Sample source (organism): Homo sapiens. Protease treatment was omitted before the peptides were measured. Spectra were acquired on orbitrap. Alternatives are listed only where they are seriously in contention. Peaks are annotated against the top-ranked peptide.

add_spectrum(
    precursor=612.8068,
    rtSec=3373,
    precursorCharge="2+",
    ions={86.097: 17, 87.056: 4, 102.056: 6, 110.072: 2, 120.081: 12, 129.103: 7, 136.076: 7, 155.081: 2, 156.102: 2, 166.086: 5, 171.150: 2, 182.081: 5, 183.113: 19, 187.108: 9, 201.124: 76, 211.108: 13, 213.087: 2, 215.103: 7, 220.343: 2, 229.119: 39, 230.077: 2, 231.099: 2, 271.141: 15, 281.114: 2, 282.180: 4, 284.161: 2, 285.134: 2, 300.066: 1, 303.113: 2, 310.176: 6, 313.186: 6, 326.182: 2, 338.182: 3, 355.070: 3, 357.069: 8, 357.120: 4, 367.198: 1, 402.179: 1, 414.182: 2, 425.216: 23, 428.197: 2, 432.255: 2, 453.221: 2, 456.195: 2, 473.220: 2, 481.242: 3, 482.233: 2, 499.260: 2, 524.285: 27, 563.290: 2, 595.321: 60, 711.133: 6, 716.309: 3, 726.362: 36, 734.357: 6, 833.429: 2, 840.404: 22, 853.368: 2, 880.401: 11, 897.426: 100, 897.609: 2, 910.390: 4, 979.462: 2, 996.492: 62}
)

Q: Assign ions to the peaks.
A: 87.06 is immonium N | 102.06 is a1 | 136.08 is immonium Y | 182.08 is y1 | 187.11 is internal VS | 201.12 is a2 | 211.11 is b2-H2O | 229.12 is b2 | 271.14 is internal VGN | 303.11 is internal GNM | 310.18 is b3-H2O | 338.18 is y2 | 367.20 is b4-H2O | 402.18 is internal VGNM | 425.22 is y3 | 481.24 is b5-H2O | 524.29 is y4 | 595.32 is y5 | 726.36 is y6 | 840.40 is y7 | 880.40 is y8-NH3 | 897.43 is y8 | 979.46 is y9-NH3 | 996.49 is y9

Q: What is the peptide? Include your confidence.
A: EVVGNMAVSRY
Probability correct: 99%

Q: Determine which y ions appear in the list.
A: y1, y2, y3, y4, y5, y6, y7, y8 and y9.

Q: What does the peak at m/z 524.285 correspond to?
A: Peak m/z 524.285 -> y4: the last 4 residues (VSRY), charge 1+.

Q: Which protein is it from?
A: Actin-binding protein IPP (IPP, Q9Y573), residues 418 to 428.

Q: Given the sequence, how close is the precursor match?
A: Calculation gives m/z 612.8057, hence an error of +1.8 ppm.